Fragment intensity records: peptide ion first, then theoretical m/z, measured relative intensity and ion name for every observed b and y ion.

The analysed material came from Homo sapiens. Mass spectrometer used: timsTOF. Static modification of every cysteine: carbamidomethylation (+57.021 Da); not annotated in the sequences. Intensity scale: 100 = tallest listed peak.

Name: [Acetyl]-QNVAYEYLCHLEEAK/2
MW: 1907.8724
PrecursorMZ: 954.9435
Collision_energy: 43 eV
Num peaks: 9
384.188 42 b3
455.225 87 b4
589.319 85 y5
747.331 80 b6
886.409 79 y7
999.493 68 y8
1162.556 82 y9
1291.599 100 y10
1454.662 42 y11

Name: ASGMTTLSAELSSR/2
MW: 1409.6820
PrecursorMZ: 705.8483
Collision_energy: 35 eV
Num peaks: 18
262.151 30 y2
347.138 35 b4
349.183 39 y3
448.186 31 b5
462.267 48 y4
549.234 23 b6
591.310 30 y5
662.318 34 b7
662.347 54 y6
749.350 46 b8
749.379 70 y7
862.463 100 y8
949.430 14 b10
963.511 30 y9
1062.514 15 b11
1064.558 60 y10
1195.599 27 y11
1252.620 25 y12

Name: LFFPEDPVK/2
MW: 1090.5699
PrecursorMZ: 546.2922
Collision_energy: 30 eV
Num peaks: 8
261.160 25 b2
343.234 15 y3
408.228 11 b3
458.261 28 y4
587.304 18 y5
684.356 68 y6
831.425 100 y7
978.493 19 y8

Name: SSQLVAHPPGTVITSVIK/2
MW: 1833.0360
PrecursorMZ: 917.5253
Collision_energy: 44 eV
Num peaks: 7
515.282 93 b5
586.320 60 b6
723.378 46 b7
917.484 100 b9
1111.672 42 y11
1174.621 71 b12
1248.731 27 y12

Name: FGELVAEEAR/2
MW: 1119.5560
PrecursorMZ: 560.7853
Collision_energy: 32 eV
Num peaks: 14
246.156 55 y2
334.140 30 b3
375.199 35 y3
447.224 20 b4
504.241 17 y4
546.292 20 b5
575.278 100 y5
674.347 47 y6
746.372 11 b7
787.431 46 y7
875.415 17 b8
916.473 8 y8
946.452 15 b9
973.495 16 y9

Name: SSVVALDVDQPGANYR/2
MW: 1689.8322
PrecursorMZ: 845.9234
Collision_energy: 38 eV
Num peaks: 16
274.140 37 b3
338.182 79 y2
373.208 38 b4
444.245 100 b5
452.225 84 y3
523.262 77 y4
557.329 41 b6
672.356 46 b7
677.337 76 y6
771.425 69 b8
805.395 37 y7
920.422 75 y8
1019.490 52 y9
1134.517 76 y10
1247.601 79 y11
1318.639 63 y12